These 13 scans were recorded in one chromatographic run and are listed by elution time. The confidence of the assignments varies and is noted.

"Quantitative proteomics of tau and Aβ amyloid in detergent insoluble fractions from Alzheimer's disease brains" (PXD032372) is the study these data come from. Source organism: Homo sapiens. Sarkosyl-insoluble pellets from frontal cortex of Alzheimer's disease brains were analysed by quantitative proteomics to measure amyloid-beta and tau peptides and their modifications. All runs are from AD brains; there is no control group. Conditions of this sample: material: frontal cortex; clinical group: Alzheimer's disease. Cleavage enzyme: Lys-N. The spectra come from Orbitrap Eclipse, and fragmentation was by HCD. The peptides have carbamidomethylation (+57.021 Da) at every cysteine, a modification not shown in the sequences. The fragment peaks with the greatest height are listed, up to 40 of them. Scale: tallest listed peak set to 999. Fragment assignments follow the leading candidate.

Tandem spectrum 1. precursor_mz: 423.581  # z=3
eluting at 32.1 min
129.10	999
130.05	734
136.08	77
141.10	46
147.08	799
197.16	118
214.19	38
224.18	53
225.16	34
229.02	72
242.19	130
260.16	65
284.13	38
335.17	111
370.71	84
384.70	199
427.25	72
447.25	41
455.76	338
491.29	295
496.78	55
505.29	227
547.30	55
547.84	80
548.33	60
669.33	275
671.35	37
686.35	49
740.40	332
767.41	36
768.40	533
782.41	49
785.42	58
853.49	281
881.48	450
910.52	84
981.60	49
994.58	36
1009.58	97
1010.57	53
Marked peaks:
m/z 130.05: y1-NH3
m/z 147.08: y1
m/z 214.19: a2
m/z 224.18: b2-H2O
m/z 225.16: b2-NH3
m/z 242.19: b2
m/z 260.16: y2
m/z 447.25: b8-NH3++
m/z 455.76: b8++
m/z 496.78: b9-NH3++
m/z 505.29: b9++
m/z 669.33: internal PETRGQ
m/z 910.52: b8
m/z 1009.58: b9
Plausible peptides: {"KLPETRGQVLQ": "very likely, 90%"}

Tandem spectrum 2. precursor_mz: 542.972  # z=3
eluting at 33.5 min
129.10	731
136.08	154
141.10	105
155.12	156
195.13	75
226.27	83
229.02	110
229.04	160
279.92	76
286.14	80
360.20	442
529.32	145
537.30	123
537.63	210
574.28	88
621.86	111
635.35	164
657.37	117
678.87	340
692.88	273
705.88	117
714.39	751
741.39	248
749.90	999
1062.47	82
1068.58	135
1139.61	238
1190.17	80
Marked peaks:
m/z 286.14: internal AVD
m/z 360.20: y3
m/z 537.30: p-NH3+++
m/z 537.63: p-NH3+++ isotope
m/z 635.35: y12++
m/z 678.87: y13++
m/z 705.88: y14-NH3++
m/z 714.39: y14++
m/z 741.39: y7-NH3
m/z 749.90: y15++
Plausible peptides: {"KAASGALRNLAVDARN": "very likely, 90%"}

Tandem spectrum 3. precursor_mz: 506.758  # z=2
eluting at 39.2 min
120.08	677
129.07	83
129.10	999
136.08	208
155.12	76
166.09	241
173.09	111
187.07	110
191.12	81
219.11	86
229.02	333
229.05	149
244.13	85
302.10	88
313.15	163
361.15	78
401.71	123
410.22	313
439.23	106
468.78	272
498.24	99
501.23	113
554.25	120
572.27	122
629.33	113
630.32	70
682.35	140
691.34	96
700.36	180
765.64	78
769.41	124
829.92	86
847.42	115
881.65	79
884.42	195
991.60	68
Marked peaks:
m/z 120.08: immonium F
m/z 166.09: y1
m/z 244.13: b2
m/z 302.10: internal DEG
m/z 313.15: y2
m/z 498.24: p-NH3++
m/z 501.23: b5
m/z 629.33: b6
m/z 682.35: b7-H2O
m/z 700.36: b7
m/z 847.42: b8
m/z 884.42: y8
Plausible peptides: {"KDEGAKAFF": "near certain, 99%"}

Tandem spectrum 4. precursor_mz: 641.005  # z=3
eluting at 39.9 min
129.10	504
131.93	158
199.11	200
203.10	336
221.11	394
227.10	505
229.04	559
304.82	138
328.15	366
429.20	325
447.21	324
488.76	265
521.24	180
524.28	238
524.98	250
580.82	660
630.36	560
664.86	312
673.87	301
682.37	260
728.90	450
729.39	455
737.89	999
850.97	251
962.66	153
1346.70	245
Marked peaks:
m/z 199.11: internal PE-CO
m/z 203.10: y2-H2O
m/z 221.11: y2
m/z 227.10: internal PE
m/z 429.20: y4-H2O
m/z 447.21: y4
m/z 488.76: b9++
m/z 524.28: b10++
m/z 580.82: b11++
m/z 630.36: b12++
m/z 664.86: b13-H2O++
m/z 673.87: b13++
m/z 728.90: b14-H2O++
m/z 729.39: b14-NH3++
m/z 737.89: b14++
Plausible peptides: {"KPGEDLKHAALVSQPETT": "very likely, 90%"}

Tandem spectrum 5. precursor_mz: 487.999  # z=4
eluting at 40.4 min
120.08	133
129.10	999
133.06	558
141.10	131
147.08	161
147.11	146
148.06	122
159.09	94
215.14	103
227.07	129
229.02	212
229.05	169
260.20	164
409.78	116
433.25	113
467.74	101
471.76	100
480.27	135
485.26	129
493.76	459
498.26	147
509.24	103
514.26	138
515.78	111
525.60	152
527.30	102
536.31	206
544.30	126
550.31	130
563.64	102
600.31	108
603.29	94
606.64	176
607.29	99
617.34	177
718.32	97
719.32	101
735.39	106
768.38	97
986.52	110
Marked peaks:
m/z 133.06: y1
m/z 485.26: b9-NH3++
m/z 493.76: b9++
m/z 514.26: y4-NH3
m/z 525.60: b14+++
m/z 550.31: b10++
m/z 718.32: y6-NH3
m/z 986.52: b9
Plausible peptides: {"KEETRLATGLDGM(ox)RIEN": "very likely, 90%"}

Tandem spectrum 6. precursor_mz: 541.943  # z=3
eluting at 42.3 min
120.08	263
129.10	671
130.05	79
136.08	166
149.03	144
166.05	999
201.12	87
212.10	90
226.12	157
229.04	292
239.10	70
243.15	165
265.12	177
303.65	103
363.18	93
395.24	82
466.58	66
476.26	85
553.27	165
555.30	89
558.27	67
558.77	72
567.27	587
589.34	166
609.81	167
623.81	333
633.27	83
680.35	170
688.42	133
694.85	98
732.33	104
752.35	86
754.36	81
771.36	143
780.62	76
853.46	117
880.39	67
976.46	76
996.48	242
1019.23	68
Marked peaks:
m/z 166.05: y1
m/z 201.12: y2-CH4SO
m/z 212.10: internal NP
m/z 226.12: b2-NH3
m/z 243.15: b2
m/z 265.12: y2
m/z 363.18: internal PQH
m/z 476.26: internal PQHL
m/z 555.30: b5
m/z 558.27: b10-H2O++
m/z 558.77: b10-NH3++
m/z 567.27: b10++
m/z 589.34: internal PQHLL
m/z 623.81: b11++
m/z 680.35: b12++
m/z 688.42: internal PQHLLV
m/z 771.36: b7
m/z 853.46: y7
m/z 996.48: b9
Plausible peptides: {"KNPNTSEPQHLLVM(ox)": "near certain, 99%"}

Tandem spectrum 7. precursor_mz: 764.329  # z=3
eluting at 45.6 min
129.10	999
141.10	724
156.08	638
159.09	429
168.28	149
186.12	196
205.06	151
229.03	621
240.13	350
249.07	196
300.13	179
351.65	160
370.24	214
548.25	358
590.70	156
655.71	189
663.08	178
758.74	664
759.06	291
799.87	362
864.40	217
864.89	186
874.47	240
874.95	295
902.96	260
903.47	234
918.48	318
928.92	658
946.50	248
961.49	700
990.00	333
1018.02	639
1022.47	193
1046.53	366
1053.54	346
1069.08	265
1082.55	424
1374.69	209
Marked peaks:
m/z 159.09: immonium W
m/z 186.12: b2
m/z 240.13: b3-NH3
m/z 249.07: y2
m/z 799.87: b16++
m/z 864.40: b17++
m/z 928.92: b18++
Plausible peptides: {"KGAAAEIREQGDGAEDEEWDD": "very likely, 90%"}

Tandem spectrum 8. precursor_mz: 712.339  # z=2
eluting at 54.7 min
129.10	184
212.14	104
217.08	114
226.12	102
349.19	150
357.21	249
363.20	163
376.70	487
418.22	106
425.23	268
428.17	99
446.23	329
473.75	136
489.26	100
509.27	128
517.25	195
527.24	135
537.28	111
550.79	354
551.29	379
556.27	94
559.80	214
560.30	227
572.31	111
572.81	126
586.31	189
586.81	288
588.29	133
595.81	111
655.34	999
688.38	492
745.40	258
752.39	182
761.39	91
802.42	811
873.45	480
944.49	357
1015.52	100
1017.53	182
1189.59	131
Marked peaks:
m/z 217.08: y2-H2O
m/z 761.39: b7
m/z 1189.59: b11
Plausible peptides: {"KFGSNINLEADES": "toss-up, 60%"}
Further peaks fit a co-eluting peptide: KPSQDVPPPATAAAGGPPHPQL/3 at m/z 711.71, with y3 357.21, b5 556.27, b6 655.34, y6 688.38, y7 745.40, b7 752.39, y8 802.42, y9 873.45, y10 944.49, b10 1017.53

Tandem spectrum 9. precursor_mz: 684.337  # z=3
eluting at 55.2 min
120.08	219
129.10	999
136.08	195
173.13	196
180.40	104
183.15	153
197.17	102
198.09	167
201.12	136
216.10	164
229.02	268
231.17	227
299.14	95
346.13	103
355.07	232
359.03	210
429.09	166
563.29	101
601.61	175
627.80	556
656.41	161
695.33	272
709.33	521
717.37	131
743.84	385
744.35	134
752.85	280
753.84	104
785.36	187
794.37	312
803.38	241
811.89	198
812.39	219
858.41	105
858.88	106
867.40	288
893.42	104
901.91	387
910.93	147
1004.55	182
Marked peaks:
m/z 136.08: immonium Y
m/z 173.13: internal SL-CO
m/z 198.09: internal QS-H2O
m/z 201.12: internal SL
m/z 216.10: internal QS
m/z 231.17: y2
m/z 563.29: b11++
m/z 627.80: b12++
m/z 709.33: b13++
m/z 717.37: b7
m/z 743.84: b14-H2O++
m/z 752.85: b14++
m/z 794.37: b15-H2O++
m/z 803.38: b15++
m/z 858.41: b16-H2O++
m/z 858.88: b16-NH3++
m/z 867.40: b16++
m/z 901.91: b17-H2O++
m/z 910.93: b17++
Plausible peptides: {"KIVSSSDVGHDEYSTQSLV": "very likely, 90%"}

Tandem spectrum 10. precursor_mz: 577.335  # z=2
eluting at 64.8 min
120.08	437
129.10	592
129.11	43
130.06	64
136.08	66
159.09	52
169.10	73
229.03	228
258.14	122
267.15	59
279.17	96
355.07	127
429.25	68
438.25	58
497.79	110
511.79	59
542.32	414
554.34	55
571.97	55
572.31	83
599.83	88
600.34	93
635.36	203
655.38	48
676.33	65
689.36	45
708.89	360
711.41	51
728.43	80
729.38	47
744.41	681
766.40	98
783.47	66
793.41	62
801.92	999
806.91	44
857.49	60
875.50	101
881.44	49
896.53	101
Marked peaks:
m/z 120.08: immonium F
m/z 258.14: b2
m/z 279.17: y2
m/z 429.25: b7-H2O++
m/z 438.25: b7++
m/z 511.79: b8++
m/z 554.34: y4
m/z 600.34: b5
m/z 655.38: y5
m/z 711.41: b6-NH3
m/z 728.43: b6
m/z 857.49: b7-H2O
m/z 875.50: b7
m/z 896.53: y7
Plausible peptides: {"KEQITKFFL": "near certain, 99%"}

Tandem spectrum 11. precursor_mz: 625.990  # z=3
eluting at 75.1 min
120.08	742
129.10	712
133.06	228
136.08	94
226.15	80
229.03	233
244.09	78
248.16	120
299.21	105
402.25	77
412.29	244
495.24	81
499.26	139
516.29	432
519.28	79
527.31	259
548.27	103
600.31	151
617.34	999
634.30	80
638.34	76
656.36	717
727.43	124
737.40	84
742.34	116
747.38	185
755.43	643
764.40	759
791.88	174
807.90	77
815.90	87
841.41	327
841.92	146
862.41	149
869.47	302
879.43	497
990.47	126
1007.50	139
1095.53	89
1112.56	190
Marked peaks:
m/z 120.08: immonium F
m/z 133.06: y1
m/z 244.09: internal QD
m/z 299.21: b3
m/z 402.25: y3
m/z 412.29: b4
m/z 495.24: y8-H2O++
m/z 499.26: b9++
m/z 516.29: y4
m/z 527.31: b5
m/z 548.27: b10-NH3++
m/z 600.31: y5-NH3
m/z 617.34: y5
m/z 638.34: b6-H2O
m/z 656.36: b6
m/z 727.43: a7
m/z 737.40: b7-H2O
m/z 747.38: y6-NH3
m/z 755.43: b7
m/z 764.40: y6
m/z 815.90: b14++
m/z 862.41: y7-NH3
m/z 869.47: b8
m/z 879.43: y7
m/z 990.47: y8-NH3
m/z 1007.50: y8
m/z 1095.53: b10-NH3
m/z 1112.56: b10
Plausible peptides: {"KGLIDEVNQDFTNRIN": "near certain, 99%"}

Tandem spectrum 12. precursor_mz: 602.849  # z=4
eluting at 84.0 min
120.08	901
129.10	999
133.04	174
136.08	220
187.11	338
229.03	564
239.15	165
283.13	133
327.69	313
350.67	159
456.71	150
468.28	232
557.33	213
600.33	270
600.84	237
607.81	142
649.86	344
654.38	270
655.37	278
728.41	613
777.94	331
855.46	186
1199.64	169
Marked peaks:
m/z 120.08: b2-H2O++
m/z 136.08: immonium Y
m/z 187.11: y2
m/z 239.15: b2-H2O
m/z 327.69: y6++
m/z 468.28: y9-H2O++
m/z 557.33: y5
m/z 654.38: y6
m/z 728.41: b12++
m/z 777.94: b13++
m/z 855.46: b7
Plausible peptides: {"KQPPYQLRPSLFVLSPIKEPA": "very likely, 90%"}

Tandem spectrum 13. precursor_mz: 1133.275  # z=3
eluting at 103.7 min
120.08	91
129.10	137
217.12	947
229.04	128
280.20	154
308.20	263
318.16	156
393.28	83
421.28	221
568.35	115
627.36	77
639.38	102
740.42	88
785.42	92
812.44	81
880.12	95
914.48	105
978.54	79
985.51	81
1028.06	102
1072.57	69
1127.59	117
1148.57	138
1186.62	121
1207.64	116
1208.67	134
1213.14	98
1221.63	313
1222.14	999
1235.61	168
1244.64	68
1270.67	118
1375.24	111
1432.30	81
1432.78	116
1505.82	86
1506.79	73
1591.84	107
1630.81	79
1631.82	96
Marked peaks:
m/z 120.08: immonium F
m/z 217.12: y2
m/z 308.20: internal PPI
m/z 318.16: y3
m/z 421.28: internal PPII
m/z 568.35: internal PPIIF
m/z 627.36: b6
m/z 785.42: b8
m/z 914.48: b9
m/z 985.51: b10
m/z 1127.59: p-NH3+++
m/z 1148.57: b11
m/z 1213.14: b24-NH3++
m/z 1221.63: b24++
m/z 1235.61: b12
m/z 1375.24: b27++
m/z 1630.81: b16
m/z 1631.82: b16 isotope
Plausible peptides: {"KLAGAWASEAYSPQGLKPVVSTEAPPIIFATPT": "very likely, 90%"}